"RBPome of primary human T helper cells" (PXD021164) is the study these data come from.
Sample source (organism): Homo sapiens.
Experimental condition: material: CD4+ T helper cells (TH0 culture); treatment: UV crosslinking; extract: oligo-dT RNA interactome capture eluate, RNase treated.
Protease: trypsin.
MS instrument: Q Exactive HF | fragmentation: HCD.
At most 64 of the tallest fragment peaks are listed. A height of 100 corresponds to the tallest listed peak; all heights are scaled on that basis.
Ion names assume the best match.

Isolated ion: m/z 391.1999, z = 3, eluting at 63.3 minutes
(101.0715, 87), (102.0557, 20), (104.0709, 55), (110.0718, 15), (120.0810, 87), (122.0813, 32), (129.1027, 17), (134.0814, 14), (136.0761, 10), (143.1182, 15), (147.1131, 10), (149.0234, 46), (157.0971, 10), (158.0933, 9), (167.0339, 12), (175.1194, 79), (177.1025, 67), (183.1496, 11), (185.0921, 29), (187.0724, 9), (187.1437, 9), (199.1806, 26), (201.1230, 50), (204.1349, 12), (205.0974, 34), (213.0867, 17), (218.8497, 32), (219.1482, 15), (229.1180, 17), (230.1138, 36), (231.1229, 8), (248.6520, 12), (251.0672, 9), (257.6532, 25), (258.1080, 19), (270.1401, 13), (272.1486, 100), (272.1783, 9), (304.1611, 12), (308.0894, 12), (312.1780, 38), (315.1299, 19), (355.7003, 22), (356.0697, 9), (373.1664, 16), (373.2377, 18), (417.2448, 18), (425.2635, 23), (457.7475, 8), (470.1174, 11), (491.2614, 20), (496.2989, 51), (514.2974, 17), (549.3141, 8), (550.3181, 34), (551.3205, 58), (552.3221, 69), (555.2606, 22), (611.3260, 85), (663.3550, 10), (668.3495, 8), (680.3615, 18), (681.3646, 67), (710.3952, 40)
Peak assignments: 175.1194 -> y1, 312.1780 -> y2, 425.2635 -> y3, 496.2989 -> y4, 248.6520 -> y4^2, 611.3260 -> y5, 710.3952 -> y6, 355.7003 -> y6^2, 457.7475 -> y8^2, 258.1080 -> b2, 315.1299 -> b3, 158.0933 -> y1-17, 101.0715 -> a1, 230.1138 -> a2, 102.0557 -> Imm-E, 110.0718 -> Imm-H, 120.0810 -> Imm-F
Putative IDs:
1. [Carbamidomethyl]-AEGFVDALHR - 0.55
2. AE[Carbamidomethyl]GFVDALHR - 0.20
3. none of these - 0.25